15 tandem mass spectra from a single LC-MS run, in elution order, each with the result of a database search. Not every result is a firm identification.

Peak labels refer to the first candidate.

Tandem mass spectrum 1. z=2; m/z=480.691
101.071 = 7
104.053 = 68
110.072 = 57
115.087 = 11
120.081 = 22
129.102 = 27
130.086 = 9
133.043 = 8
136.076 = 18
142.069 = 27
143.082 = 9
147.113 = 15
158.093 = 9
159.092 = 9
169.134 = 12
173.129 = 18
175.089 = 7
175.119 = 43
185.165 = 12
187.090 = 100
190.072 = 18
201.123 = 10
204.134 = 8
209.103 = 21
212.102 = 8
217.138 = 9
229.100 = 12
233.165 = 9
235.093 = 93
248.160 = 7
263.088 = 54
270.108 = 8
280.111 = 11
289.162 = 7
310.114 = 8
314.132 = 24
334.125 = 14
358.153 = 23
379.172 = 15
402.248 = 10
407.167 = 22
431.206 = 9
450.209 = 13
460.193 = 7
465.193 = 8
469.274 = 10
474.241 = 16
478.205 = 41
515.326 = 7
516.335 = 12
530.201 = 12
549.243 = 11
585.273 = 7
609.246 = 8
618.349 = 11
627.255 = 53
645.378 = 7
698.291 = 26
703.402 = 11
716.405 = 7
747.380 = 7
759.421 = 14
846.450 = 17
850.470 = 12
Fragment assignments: 235.093 a2, 104.053 imm(M), 110.072 imm(H), 263.088 b2, 627.255 y6, 478.205 internal-PGDHA, 698.291 y7, 314.132 y6++, 358.153 y3, 407.167 internal-PGDH, 334.125 b3, 530.201 y5, 270.108 internal-PGD, 609.246 y6-H2O, 310.114 internal-GDH
Peptide candidates:
1. MMAPGDHAM, 95%
Modifications: none | Theoretical neutral mass: 959.3663 Da | Precursor neutral mass: 959.367 Da | Residues the ladder does not order: G5-D6, H7-M9

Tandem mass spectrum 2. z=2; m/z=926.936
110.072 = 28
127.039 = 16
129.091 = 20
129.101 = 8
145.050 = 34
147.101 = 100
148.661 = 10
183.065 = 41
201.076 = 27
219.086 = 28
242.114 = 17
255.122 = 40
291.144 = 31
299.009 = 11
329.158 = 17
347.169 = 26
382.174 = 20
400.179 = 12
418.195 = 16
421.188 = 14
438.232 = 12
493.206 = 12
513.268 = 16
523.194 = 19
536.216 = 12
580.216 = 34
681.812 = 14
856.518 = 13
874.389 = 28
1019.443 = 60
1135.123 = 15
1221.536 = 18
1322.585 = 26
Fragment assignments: 1019.443 y9, 1322.585 y12, 1221.536 y11, 242.114 b3-H2O, 418.195 b5, 513.268 b6-H2O, 421.188 y3, 400.179 b5-H2O, 536.216 y4, 129.101 y1-H2O
Peptide candidates:
1. SATGTITTTPATVDDC(cam)NK, 90%
Modifications: carbamidomethylation on C16 | Theoretical neutral mass: 1851.8520 Da | Precursor neutral mass: 1851.857 Da | Residues the ladder does not order: S1-T5, P10-D14, C16-K18

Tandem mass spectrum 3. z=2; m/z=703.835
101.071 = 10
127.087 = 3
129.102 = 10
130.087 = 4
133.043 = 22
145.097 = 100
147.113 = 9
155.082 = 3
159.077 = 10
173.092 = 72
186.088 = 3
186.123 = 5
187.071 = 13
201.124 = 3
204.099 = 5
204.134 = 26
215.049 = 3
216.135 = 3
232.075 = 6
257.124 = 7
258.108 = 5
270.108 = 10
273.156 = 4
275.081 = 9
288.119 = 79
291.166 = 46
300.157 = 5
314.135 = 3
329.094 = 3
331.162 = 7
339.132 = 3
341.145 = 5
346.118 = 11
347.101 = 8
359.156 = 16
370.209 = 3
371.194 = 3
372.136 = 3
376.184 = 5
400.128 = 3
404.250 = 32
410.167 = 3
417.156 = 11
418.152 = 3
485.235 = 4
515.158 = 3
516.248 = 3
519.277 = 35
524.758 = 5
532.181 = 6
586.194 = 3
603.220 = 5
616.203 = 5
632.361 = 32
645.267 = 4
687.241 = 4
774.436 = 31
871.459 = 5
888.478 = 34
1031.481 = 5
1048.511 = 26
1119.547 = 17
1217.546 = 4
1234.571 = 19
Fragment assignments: 145.097 a2, 288.119 b3, 173.092 b2, 291.166 y3, 519.277 y5, 888.478 y9, 404.250 y4, 632.361 y6, 774.436 y8, 204.134 y2, 1048.511 y10, 133.043 imm(C(cam)), 1234.571 y12, 1119.547 y11, 359.156 b4, 187.071 internal-AD, 346.118 internal-AC(cam)N, 417.156 internal-AC(cam)NA, 129.102 y1-H2O, 159.077 internal-AD-CO, 270.108 b3-H2O, 147.113 y1, 275.081 internal-C(cam)N, 347.101 internal-DAC(cam), 257.124 internal-NAA, 331.162 a4, 232.075 internal-AC(cam), 341.145 b4-H2O, 258.108 internal-ADA, 300.157 internal-ALD, 186.123 y2-H2O, 871.459 y9-NH3, 524.758 y10++, 616.203 b6-NH3, 1031.481 y10-NH3, 1217.546 y12-NH3, 130.087 y1-NH3, 273.156 y3-H2O, 687.241 b7-NH3, 516.248 y10-NH3++, 186.088 internal-NA, 201.124 internal-LS, 155.082 b2-H2O, 370.209 internal-NAAL, 371.194 internal-AALD
Peptide candidates:
1. TADAC(cam)NAALDLSGK, 99%
Modifications: carbamidomethylation on C5 | Theoretical neutral mass: 1405.6507 Da | Precursor neutral mass: 1405.655 Da | Residues the ladder does not order: T1-A2

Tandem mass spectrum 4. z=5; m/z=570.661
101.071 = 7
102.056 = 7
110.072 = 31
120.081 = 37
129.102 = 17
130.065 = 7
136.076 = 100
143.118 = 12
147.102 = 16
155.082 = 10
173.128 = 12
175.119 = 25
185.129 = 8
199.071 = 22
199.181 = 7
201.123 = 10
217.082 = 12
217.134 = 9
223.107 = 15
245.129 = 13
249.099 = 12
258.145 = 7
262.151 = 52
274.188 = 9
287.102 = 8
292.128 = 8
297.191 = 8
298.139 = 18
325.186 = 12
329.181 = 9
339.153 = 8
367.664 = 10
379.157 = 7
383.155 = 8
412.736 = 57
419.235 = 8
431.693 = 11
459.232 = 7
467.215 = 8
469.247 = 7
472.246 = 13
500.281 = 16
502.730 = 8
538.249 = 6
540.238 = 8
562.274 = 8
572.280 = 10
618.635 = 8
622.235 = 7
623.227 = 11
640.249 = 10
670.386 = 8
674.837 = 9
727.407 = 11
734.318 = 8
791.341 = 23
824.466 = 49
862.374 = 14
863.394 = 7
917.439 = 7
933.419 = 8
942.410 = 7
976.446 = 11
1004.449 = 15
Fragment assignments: 136.076 imm(Y), 262.151 y2, 110.072 imm(H), 175.119 y1, 791.341 y7, 1004.449 y10, 862.374 y8, 245.129 y2-NH3, 249.099 b2-NH3, 431.693 y8++, 640.249 b6-H2O, 367.664 y6++, 329.181 internal-SGLA, 339.153 y5++, 540.238 y4, 502.730 y10++, 734.318 y6, 185.129 internal-LA, 467.215 y9++, 618.635 y19+++, 933.419 y9, 101.071 a1, 102.056 imm(E), 258.145 internal-SGL, 538.249 y16+++
Peptide candidates:
1. QHM(ox)SASYSSGLASHEAALAAAGGHYDSR via the M+1 peak, 90%
Modifications: oxidation on M3 | Theoretical neutral mass: 2847.2631 Da | Precursor neutral mass: 2848.269 Da (M+1 peak) | Residues the ladder does not order: Q1-S9, G10-A12, S13-L18, Y25-D26

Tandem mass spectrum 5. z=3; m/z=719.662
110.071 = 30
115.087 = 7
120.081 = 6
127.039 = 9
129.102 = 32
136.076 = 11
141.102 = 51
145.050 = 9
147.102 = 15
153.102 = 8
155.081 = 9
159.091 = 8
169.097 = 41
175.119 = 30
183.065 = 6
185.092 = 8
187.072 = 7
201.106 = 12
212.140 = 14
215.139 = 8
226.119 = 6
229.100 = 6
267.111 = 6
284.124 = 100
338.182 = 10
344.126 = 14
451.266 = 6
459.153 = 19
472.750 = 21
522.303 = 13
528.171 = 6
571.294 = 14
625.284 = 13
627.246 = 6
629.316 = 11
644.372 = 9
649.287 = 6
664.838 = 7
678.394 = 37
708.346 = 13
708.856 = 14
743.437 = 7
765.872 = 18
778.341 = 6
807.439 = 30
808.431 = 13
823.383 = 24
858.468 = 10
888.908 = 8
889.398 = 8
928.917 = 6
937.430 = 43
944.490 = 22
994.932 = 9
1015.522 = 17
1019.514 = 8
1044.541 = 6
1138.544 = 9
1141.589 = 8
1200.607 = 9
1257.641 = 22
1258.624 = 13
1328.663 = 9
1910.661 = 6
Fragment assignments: 284.124 b3, 141.102 a2, 937.430 y19++, 169.097 b2, 678.394 y6, 175.119 y1, 110.071 imm(H), 807.439 y7, 823.383 y17++, 1257.641 y13, 944.490 y8, 472.750 y8++, 459.153 internal-DPMD, 765.872 y16++, 1015.522 y9, 344.126 internal-DPM, 708.346 y15++, 522.303 y4, 625.284 y19+++, 201.106 internal-PM-CO, 629.316 y13++, 136.076 imm(Y), 338.182 y2, 1200.607 y12, 994.932 y20++, 1328.663 y14, 888.908 y18++, 187.072 internal-AD, 664.838 y14++, 928.917 y19-NH3++, 451.266 y3, 229.100 internal-PM, 627.246 b6
Peptide candidates:
1. PADPMDDSAGGGAAHEGVALYR, 99%
Modifications: none | Theoretical neutral mass: 2155.9593 Da | Precursor neutral mass: 2155.964 Da | Residues the ladder does not order: P1-A2, G11-A13, G17-V18

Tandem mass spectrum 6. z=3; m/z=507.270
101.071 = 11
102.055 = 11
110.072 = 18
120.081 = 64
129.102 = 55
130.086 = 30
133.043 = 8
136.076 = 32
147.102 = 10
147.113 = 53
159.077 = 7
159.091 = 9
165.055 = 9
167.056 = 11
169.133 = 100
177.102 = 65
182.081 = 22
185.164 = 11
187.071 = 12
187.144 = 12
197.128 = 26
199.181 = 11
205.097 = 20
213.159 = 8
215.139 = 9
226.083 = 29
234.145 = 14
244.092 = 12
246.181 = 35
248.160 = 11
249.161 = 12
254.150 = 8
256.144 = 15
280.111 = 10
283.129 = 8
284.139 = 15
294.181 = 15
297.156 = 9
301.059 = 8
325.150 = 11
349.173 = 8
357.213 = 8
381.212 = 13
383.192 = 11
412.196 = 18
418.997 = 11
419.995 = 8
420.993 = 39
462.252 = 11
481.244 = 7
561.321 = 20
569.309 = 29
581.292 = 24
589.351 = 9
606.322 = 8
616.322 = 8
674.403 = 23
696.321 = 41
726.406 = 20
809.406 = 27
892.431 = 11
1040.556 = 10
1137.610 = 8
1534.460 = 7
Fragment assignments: 169.133 a2, 129.102 y1-H2O, 147.113 y1, 246.181 y2, 130.086 y1-NH3, 569.309 y9++, 197.128 b2, 726.406 y6, 110.072 imm(H), 412.196 internal-PWQ, 102.055 imm(E), 101.071 imm(Q), 383.192 b4, 1040.556 y8, 589.351 y5, 159.091 imm(W), 357.213 y3-H2O, 254.150 b3, 1137.610 y9, 481.244 internal-HTLE
Peptide candidates:
1. PVGEPWQHTLEVK, 99%
Modifications: none | Theoretical neutral mass: 1518.7831 Da | Precursor neutral mass: 1518.788 Da | Residues the ladder does not order: P1-V2, W6-Q7, T9-E11

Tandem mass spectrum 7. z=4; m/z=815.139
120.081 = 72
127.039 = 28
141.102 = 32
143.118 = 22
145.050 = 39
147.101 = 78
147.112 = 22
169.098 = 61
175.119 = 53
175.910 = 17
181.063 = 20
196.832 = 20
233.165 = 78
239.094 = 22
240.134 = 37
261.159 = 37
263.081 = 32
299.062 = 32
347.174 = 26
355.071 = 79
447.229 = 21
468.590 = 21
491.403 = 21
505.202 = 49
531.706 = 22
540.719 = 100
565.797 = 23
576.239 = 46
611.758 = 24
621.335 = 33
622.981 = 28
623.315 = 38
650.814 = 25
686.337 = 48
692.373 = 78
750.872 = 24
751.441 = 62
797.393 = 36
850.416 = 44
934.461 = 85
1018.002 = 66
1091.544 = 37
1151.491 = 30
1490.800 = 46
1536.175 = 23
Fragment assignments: 540.719 b10++, 120.081 imm(F), 1018.002 y24++, 175.119 y1, 505.202 b9++, 686.337 y15++, 576.239 b11++, 623.315 y22+++ iso1, 240.134 internal-AAP, 1151.491 b11, 622.981 y22+++, 650.814 y14++, 611.758 b12++, 531.706 b10-H2O++
Peptide candidates:
1. GHHDAVTC(cam)MAAAPAPAAGAGAAGAGTGPHFATGATR via the M+1 peak, 60%
2. something else, 40%
Precursor neutral mass: 3256.527 Da (M+1 peak)

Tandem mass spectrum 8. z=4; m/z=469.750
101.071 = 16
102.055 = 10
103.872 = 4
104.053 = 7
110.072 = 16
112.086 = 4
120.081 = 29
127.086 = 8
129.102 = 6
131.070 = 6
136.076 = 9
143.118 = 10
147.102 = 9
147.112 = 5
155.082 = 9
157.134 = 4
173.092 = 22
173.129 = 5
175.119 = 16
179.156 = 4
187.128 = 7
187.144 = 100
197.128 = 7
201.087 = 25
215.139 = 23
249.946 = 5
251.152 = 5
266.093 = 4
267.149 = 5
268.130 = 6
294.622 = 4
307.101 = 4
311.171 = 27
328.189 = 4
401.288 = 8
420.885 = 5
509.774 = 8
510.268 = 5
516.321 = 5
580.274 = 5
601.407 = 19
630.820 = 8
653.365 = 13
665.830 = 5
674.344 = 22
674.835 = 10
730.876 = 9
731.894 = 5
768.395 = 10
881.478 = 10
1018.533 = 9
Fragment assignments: 187.144 a2, 201.087 internal-AE, 215.139 b2, 674.344 y12++, 173.092 internal-AE-CO, 110.072 imm(H), 101.071 imm(Q), 175.119 y1, 653.365 y5, 102.055 imm(E), 768.395 y6, 881.478 y7, 730.876 y13++, 1018.533 y8, 401.288 y3, 630.820 y11++, 509.774 y8++, 197.128 b2-H2O, 665.830 y12-NH3++, 420.885 y11+++, 516.321 y4, 112.086 imm(R-NH3)
Peptide candidates:
1. TLAELSGGQHLDHDLIR via the M+1 peak, 99%
Modifications: none | Theoretical neutral mass: 1873.9646 Da | Precursor neutral mass: 1874.971 Da (M+1 peak) | Residues the ladder does not order: T1-L2, A3-E4, G7-Q9

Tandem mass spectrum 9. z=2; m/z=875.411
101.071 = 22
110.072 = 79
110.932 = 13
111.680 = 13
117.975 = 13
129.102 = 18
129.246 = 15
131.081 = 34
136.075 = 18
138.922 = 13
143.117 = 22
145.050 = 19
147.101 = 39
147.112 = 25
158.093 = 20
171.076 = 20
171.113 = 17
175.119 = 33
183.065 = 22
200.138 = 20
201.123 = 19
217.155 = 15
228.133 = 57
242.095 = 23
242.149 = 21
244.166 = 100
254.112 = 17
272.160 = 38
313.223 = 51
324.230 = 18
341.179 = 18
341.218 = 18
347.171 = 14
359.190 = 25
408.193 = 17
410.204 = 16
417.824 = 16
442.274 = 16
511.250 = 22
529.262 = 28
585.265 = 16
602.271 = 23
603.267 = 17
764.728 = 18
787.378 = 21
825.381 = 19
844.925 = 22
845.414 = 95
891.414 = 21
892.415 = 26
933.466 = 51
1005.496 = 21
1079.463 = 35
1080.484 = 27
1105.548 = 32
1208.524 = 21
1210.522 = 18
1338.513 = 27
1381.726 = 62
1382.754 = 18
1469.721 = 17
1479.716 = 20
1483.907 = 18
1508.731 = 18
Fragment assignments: 110.072 imm(H), 228.133 b3, 313.223 a4, 1079.463 y10, 892.415 y8 iso1, 147.112 y1, 602.271 y5, 143.117 a2, 891.414 y8, 242.149 internal-GIA, 1208.524 y11, 200.138 a3, 341.218 b4, 129.102 y1-H2O, 171.113 b2, 408.193 y3, 347.171 internal-AAFG
Peptide candidates:
1. LGGIAEEGMAAFGHC(cam)TK via the M+1 peak, 99%
Modifications: carbamidomethylation on C15 | Theoretical neutral mass: 1747.8022 Da | Precursor neutral mass: 1748.807 Da (M+1 peak) | Residues the ladder does not order: L1-G2, A5-E6, G8-M9, A10-F12, G13-H14, C15-T16

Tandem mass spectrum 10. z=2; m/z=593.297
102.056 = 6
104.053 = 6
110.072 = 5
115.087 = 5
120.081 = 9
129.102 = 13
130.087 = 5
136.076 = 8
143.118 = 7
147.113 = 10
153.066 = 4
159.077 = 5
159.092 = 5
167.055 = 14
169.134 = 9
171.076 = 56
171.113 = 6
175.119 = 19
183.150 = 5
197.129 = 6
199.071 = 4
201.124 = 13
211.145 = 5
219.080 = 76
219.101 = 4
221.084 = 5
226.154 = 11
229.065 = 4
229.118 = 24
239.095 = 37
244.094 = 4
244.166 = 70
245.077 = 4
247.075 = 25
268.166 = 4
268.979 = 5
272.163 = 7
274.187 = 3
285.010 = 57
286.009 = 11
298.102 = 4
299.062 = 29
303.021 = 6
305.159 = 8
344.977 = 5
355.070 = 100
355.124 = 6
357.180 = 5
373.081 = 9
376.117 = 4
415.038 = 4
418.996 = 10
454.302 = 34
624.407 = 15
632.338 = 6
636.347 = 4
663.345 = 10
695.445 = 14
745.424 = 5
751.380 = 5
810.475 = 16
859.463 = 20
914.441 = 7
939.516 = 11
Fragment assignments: 219.080 a2, 244.166 y2, 454.302 y4, 247.075 b2, 810.475 y8, 624.407 y6, 695.445 y7, 129.102 y1-H2O, 226.154 y2-H2O, 939.516 y9, 147.113 y1, 104.053 imm(M), 102.056 imm(E), 130.087 y1-NH3, 357.180 internal-DAGL, 268.166 internal-GLP, 244.094 internal-DAG, 229.065 b2-H2O, 376.117 b3
Peptide candidates:
1. DMEDAGLPLPK, 99%
Modifications: none | Theoretical neutral mass: 1184.5747 Da | Precursor neutral mass: 1184.579 Da | Residues the ladder does not order: D1-M2, G6-L7, P8-L9

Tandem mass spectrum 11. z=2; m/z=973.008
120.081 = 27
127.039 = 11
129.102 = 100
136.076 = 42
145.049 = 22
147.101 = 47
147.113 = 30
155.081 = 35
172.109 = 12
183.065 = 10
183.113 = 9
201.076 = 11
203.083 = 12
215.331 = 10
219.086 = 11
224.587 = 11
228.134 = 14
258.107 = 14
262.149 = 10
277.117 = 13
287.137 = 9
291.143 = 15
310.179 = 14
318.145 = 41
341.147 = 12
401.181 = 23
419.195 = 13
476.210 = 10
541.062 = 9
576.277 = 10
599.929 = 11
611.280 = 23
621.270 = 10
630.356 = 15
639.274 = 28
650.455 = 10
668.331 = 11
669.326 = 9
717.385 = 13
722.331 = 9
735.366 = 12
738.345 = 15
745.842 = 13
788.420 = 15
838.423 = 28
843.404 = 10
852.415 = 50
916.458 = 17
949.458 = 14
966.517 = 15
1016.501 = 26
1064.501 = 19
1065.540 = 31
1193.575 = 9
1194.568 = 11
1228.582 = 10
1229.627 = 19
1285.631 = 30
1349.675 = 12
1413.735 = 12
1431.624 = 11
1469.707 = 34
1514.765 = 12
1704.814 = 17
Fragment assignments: 129.102 y1-H2O, 852.415 y15++, 136.076 imm(Y), 318.145 internal-PGY, 1065.540 y9, 1285.631 y11, 147.113 y1, 838.423 y7, 639.274 internal-PGYTGY, 949.458 y8-NH3, 310.179 y2, 717.385 b7, 668.331 y5, 476.210 internal-PGYTG, 843.404 y15-H2O++
Peptide candidates:
1. KIPGYTGYVQGLQETYK, 99%
Modifications: none | Theoretical neutral mass: 1943.9993 Da | Precursor neutral mass: 1944.001 Da | Residues the ladder does not order: K1-I2, P3-T6, V9-Q10, G11-L12, Q13-T15

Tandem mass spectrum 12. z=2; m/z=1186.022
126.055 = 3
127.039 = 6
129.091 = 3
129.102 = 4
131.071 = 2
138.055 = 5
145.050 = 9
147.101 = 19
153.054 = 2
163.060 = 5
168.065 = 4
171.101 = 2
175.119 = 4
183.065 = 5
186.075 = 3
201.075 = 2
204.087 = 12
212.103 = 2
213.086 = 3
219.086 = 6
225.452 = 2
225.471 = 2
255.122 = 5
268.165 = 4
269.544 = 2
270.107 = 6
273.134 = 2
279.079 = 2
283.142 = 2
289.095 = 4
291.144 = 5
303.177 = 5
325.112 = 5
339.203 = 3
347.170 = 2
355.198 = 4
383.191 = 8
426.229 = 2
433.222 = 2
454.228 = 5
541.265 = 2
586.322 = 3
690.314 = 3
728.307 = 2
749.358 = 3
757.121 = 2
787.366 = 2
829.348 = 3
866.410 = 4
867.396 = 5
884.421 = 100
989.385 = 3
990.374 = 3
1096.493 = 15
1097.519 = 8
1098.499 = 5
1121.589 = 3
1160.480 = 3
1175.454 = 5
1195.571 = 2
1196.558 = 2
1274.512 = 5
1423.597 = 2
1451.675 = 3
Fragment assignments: 884.421 y8, 1096.493 y10, 383.191 b4, 270.107 b3, 303.177 y2, 1274.512 b11, 454.228 b5, 1175.454 b10, 867.396 y8-NH3, 175.119 y1, 355.198 a4, 866.410 y8-H2O, 289.095 internal-C(cam)Q, 268.165 internal-PGL, 989.385 b9, 213.086 b2, 339.203 internal-PGLA, 829.348 b8, 690.314 y6, 1195.571 y11, 541.265 b6, 787.366 y7
Peptide candidates:
1. DPGLASC(cam)QC(cam)WVPDPPGSNEQR via the M+1 peak, 99%
Modifications: carbamidomethylation on C7 and carbamidomethylation on C9 | Theoretical neutral mass: 2369.0165 Da | Precursor neutral mass: 2370.029 Da (M+1 peak) | Residues the ladder does not order: D1-P2, C7-Q8, P12-D13, G16-E19

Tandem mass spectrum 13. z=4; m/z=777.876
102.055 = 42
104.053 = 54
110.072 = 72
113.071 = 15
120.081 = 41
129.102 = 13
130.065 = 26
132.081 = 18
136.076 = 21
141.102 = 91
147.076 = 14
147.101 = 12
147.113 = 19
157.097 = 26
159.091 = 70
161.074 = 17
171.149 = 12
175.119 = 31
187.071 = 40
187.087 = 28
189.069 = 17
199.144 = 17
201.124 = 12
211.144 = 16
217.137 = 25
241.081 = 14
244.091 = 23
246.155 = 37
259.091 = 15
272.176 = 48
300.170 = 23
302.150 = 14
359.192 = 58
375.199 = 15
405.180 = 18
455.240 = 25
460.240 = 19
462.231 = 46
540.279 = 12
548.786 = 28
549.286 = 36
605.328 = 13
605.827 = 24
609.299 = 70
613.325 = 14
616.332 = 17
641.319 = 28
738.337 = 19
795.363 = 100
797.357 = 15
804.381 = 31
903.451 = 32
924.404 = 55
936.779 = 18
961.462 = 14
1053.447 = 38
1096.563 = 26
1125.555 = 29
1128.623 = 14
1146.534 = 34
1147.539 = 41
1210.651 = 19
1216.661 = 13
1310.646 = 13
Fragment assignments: 110.072 imm(H), 159.091 imm(W), 359.192 y3, 272.176 a2, 102.055 imm(E), 120.081 imm(F), 300.170 b2, 136.076 imm(Y), 460.240 y4, 147.113 y1, 616.332 y6, 1128.623 y12, 129.102 y1-H2O
Peptide candidates:
1. LWGYDEGHC(cam)YFVGVAHSGAITAVGVTPDK via the M+2 peak, 60%
2. something else, 40%
Precursor neutral mass: 3107.475 Da (M+2 peak)

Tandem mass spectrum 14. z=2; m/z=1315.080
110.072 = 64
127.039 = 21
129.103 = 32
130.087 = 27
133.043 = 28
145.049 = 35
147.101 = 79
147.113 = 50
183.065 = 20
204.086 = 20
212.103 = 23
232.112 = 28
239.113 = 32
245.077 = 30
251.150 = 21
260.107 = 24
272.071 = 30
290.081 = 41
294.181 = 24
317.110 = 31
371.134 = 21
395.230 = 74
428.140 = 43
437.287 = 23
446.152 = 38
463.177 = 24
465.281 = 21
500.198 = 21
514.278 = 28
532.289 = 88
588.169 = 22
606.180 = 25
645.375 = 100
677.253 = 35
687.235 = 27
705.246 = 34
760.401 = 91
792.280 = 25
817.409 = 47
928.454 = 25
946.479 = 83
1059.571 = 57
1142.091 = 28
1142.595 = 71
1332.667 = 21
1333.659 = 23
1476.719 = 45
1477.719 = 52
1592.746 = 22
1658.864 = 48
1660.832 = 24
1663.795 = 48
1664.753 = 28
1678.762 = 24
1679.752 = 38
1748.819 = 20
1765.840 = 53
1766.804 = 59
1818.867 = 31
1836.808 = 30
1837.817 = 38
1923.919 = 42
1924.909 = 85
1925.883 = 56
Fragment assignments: 645.375 y5, 760.401 y6, 532.289 y4, 1924.909 y17 iso1, 946.479 y7, 395.230 y3, 110.072 imm(H), 1059.571 y8, 1765.840 y15, 1477.719 y12 iso1, 147.113 y1, 1476.719 y12, 428.140 b5-H2O, 1923.919 y17, 290.081 internal-EC(cam), 1679.752 y14 iso1, 446.152 b5, 677.253 a7, 705.246 b7, 239.113 internal-HT, 129.103 y1-H2O, 1818.867 y16-H2O, 317.110 b4, 245.077 internal-DE, 272.071 internal-EC(cam)-H2O, 133.043 imm(C(cam)), 232.112 internal-C(cam)V-CO, 514.278 y4-H2O, 130.087 y1-NH3, 687.235 b7-H2O, 792.280 b8, 606.180 b6, 928.454 y7-H2O, 260.107 internal-C(cam)V, 294.181 y2, 1678.762 y14, 1333.659 y10 iso1, 588.169 b6-H2O, 251.150 internal-LH, 1332.667 y10, 1748.819 y15-NH3
Peptide candidates:
1. GSGDEC(cam)VSASSDGSC(cam)ILWDLHTFK via the M+1 peak, 99%
Modifications: carbamidomethylation on C6 and carbamidomethylation on C15 | Theoretical neutral mass: 2627.1268 Da | Precursor neutral mass: 2628.145 Da (M+1 peak) | Residues the ladder does not order: G1-D4, S11-D12, G13-S14, C15-I16

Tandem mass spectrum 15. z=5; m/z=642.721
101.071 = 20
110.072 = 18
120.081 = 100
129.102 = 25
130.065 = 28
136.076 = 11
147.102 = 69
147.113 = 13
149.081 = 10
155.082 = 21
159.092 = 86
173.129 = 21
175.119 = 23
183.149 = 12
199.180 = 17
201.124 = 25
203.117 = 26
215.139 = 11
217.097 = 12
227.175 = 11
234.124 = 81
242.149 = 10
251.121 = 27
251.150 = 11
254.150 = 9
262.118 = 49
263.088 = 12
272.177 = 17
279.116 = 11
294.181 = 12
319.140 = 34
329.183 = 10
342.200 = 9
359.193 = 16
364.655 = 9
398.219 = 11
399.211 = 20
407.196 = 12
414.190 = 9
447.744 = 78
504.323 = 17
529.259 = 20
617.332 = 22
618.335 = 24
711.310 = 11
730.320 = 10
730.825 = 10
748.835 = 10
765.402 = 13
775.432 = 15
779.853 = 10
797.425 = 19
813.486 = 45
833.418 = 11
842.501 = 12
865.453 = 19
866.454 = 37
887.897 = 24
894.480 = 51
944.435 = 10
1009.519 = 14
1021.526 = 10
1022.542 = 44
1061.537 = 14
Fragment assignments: 120.081 imm(F), 159.092 imm(W), 447.744 y8++, 894.480 y8, 866.454 y15-H2O++, 251.121 a2, 887.897 b15++, 175.119 y1, 101.071 imm(Q), 399.211 y3, 797.425 y7, 110.072 imm(H), 279.116 b2, 730.825 b12++ iso1, 944.435 b16++, 779.853 b13++, 730.320 b12++, 342.200 internal-VEI, 254.150 internal-PGV
Peptide candidates:
1. FMTDTQFSHHQVVTDLQWLPGVEISHR via the M+1 peak, 90%
Modifications: none | Theoretical neutral mass: 3207.5560 Da | Precursor neutral mass: 3208.569 Da (M+1 peak) | Residues the ladder does not order: F1-M2, T3-V12, T14-D15, Q17-L19, G21-I24, S25-H26

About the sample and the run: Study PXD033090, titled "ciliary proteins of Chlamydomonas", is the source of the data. Taxon: Chlamydomonas reinhardtii. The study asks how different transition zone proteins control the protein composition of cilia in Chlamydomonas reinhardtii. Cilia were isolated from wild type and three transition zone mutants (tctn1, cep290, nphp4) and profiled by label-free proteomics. The digest was prepared with trypsin. Instrument: Q Exactive HF, HCD.